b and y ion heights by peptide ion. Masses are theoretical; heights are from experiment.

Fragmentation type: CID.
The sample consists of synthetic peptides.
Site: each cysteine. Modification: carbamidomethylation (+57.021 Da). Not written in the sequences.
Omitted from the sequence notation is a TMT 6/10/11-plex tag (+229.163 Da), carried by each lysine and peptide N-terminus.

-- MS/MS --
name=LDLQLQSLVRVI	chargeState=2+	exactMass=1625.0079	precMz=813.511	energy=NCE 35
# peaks
343.254|15 = b1,343.732|2 = y6^2,387.271|8 = y3
407.761|2 = y7^2,458.281|76 = b2,486.340|13 = y4
528.332|4 = y9^2,571.365|15 = b3,584.874|16 = y10^2
599.424|10 = y5,642.388|6 = y11^2,686.456|17 = y6
698.430|100 = b10^2,699.424|70 = b4,747.964|68 = b11^2
927.599|21 = y8,940.567|21 = b6,1027.599|12 = b7
1055.657|22 = y9,1140.683|10 = b8,1168.741|81 = y10
1239.751|14 = b9,1283.768|29 = y11

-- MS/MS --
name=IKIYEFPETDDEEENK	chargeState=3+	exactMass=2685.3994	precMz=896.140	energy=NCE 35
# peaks
343.254|4 = b1,350.760|6 = b2^2,376.276|9 = y1
407.302|12 = b3^2,488.833|15 = b4^2,490.319|22 = y2
553.355|100 = b5^2,554.254|2 = y7^2,604.778|3 = y8^2
619.361|26 = y3,626.889|94 = b6^2,669.299|2 = y9^2
675.415|12 = b7^2,700.512|8 = b2,717.825|37 = y10^2
739.937|33 = b8^2,748.404|30 = y4,790.460|20 = b9^2
791.359|16 = y11^2,813.596|7 = b3,847.974|37 = b10^2
855.881|1 = y12^2,877.446|28 = y5,905.487|38 = b11^2
970.009|38 = b12^2,976.660|10 = b4,992.473|36 = y6
993.955|12 = y14^2,1034.530|36 = b13^2,1099.051|16 = b14^2
1105.702|29 = b5,1107.500|21 = y7,1156.073|18 = b15^2
1172.583|8 = y15^2,1208.548|25 = y8,1252.771|46 = b6
1337.591|8 = y9,1434.643|45 = y10,1478.866|3 = b8
1581.712|12 = y11,1710.754|3 = y12,1809.968|1 = b11
1873.818|3 = y13

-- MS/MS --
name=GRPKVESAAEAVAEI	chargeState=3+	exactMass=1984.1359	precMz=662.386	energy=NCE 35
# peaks
287.192|2 = b1,563.361|7 = b6^2,606.877|100 = b7^2
631.330|13 = y6,642.395|3 = b8^2,677.914|7 = b9^2
742.435|25 = b10^2,777.954|80 = b11^2,827.488|79 = b12^2
849.983|2 = y14^2,863.007|69 = b13^2,927.528|25 = b14^2

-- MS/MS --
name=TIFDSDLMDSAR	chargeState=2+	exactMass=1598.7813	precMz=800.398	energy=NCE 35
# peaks
331.218|11 = b1,333.188|31 = y3,444.302|20 = b2
447.703|3 = y8^2,448.215|6 = y4,591.370|11 = b3
635.293|3 = y11^2,692.340|86 = y6,706.397|100 = b4
894.399|89 = y8,908.456|83 = b6,1009.425|14 = y9
1021.540|17 = b7,1152.581|11 = b8,1156.494|29 = y10
1267.608|54 = b9,1269.578|20 = y11,1354.640|3 = b10
1425.677|9 = b11

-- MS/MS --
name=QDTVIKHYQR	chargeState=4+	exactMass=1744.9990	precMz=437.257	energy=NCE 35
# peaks
175.119|3 = y1,302.154|14 = y4^2,303.178|5 = y2
320.857|5 = y5^3,358.229|10 = b1,358.552|9 = y6^3
391.575|9 = y7^3,425.257|100 = y8^3,427.596|12 = b7^3
463.600|2 = y9^3,466.241|17 = y3,473.256|32 = b2
480.782|46 = y5^2,481.950|9 = b8^3,524.636|3 = b9^3
537.325|62 = y6^2,572.361|19 = b6^2,574.303|17 = b3
586.859|10 = y7^2,603.300|17 = y4,637.383|1 = y8^2
640.890|3 = b7^2,673.372|16 = b4,694.896|2 = y9^2
786.456|1 = b5

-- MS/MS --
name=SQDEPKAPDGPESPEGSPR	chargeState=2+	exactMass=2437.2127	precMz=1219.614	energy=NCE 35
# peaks
416.225|4 = y4,560.288|14 = b3,642.321|3 = y6
689.330|9 = b4,729.353|11 = y7,855.441|1 = b12^2
858.395|1 = y8,875.452|8 = y15^2,939.973|16 = y16^2
955.448|2 = y9,1012.005|1 = b15^2,1012.469|100 = y10
1061.516|2 = y18^2,1084.031|1 = b17^2,1143.641|10 = b6
1224.549|2 = y12,1295.586|5 = y13,1426.758|89 = b9
1709.875|6 = b12,1749.897|11 = y15,1878.939|10 = y16
1993.966|1 = y17

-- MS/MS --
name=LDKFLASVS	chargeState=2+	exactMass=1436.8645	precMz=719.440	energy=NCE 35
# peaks
343.254|3 = b1,458.281|21 = b2,481.807|17 = b4^2
538.349|46 = b5^2,573.868|64 = b6^2,617.384|100 = b7^2
666.918|62 = b8^2,815.539|1 = b3,962.608|3 = b4
980.598|16 = y7,1075.692|3 = b5,1095.625|4 = y8
1146.729|2 = b6,1233.761|1 = b7

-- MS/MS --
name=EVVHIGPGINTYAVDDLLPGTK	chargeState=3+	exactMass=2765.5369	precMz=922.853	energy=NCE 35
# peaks
376.276|2 = y1,477.323|2 = y2,534.345|2 = y3
557.350|2 = b3,566.340|1 = b9^2,623.361|2 = b10^2
631.398|73 = y4,673.885|3 = b11^2,694.409|4 = b4
744.482|10 = y5,755.417|4 = b12^2,790.935|13 = b13^2
807.493|6 = b5,840.470|16 = b14^2,857.566|3 = y6
864.514|3 = b6,897.983|9 = b15^2,903.496|1 = y15^2
955.497|22 = b16^2,972.593|4 = y7,980.533|2 = y17^2
1012.039|41 = b17^2,1037.075|2 = y18^2,1068.581|100 = b18^2
1087.620|7 = y8,1117.107|1 = b19^2,1131.672|1 = b9
1145.618|1 = b20^2,1186.688|3 = y9,1196.141|3 = b21^2
1257.725|3 = y10,1420.788|1 = y11

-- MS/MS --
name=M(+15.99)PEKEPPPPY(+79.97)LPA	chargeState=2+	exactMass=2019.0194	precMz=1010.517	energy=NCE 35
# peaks
377.206|5 = b1,603.301|2 = b3,640.274|1 = y5
642.357|1 = b7^2,690.883|2 = b8^2,737.327|11 = y6
739.410|2 = b9^2,773.891|2 = y11^2,822.418|2 = y12^2
834.380|9 = y7,860.925|22 = b10^2,917.467|100 = b11^2
931.432|78 = y8,960.559|12 = b4,965.993|6 = b12^2
1060.475|1 = y9,1089.601|57 = b5,1186.654|5 = b6
1283.707|4 = b7,1417.733|2 = y10,1643.828|3 = y12